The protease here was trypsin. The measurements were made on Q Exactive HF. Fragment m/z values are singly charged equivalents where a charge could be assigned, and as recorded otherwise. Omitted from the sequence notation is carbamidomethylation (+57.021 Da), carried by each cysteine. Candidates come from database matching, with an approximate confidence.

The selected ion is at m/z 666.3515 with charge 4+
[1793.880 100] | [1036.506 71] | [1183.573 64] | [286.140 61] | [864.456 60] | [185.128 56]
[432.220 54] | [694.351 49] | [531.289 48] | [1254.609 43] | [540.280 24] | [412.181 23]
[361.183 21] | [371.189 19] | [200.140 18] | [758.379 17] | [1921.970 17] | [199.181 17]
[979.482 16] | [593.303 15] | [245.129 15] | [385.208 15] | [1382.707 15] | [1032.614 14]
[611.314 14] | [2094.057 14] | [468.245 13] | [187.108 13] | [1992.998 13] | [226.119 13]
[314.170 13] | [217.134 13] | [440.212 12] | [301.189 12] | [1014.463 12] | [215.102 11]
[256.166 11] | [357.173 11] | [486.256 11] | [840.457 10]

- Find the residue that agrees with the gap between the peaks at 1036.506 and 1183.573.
  Spacing 147.067 -> phenylalanine (F), residue mass 147.068.

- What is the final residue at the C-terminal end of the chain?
  Arginine, written R.

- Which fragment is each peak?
  361.183 is y3, 432.220 is y4, 531.289 is y5, 694.351 is y6, 864.456 is y8, 979.482 is y9, 1036.506 is y10, 1183.573 is y11, 1254.609 is y12, 1382.707 is y13, 1793.880 is y18, 1921.970 is y19, 1992.998 is y20, 2094.057 is y21, 185.128 is b2, 256.166 is b3, 371.189 is b4, 187.108 is int. DV-CO, 200.140 is int. AK, 215.102 is int. DV, 226.119 is int. PGA, 286.140 is int. ADV, 301.189 is int. TAK, 314.170 is int. DVV, 385.208 is int. ADVV, 412.181 is int. PGAAD, 540.280 is int. PGAADK

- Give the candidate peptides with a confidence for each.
  AIADVVTAKPGAADKAFGDGLYVAGER
Probability: 0.99

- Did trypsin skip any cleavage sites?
  The chain stayed uncut after K15, which makes 1.

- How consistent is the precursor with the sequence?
  m/z calculated: 666.3513. Resulting error: +0.2 ppm.

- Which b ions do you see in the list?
  b2, b3 and b4.